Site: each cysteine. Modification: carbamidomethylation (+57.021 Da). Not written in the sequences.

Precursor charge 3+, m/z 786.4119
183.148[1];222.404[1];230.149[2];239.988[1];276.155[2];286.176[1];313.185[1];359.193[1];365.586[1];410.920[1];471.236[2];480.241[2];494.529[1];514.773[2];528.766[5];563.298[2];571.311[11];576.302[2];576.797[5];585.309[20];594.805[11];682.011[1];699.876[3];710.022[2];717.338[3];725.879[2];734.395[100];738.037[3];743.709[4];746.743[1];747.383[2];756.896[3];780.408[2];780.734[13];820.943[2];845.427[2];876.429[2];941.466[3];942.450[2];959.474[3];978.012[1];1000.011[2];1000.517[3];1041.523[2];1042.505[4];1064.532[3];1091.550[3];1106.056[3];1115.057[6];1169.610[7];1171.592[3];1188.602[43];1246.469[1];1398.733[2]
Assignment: no reliable match
Neutral mass: 2356.214 Da

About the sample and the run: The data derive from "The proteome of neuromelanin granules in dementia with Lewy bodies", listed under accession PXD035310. The biological source of the sample is Homo sapiens. The proteins had been digested by trypsin. Instrument and fragmentation method: Orbitrap Fusion Lumos, HCD.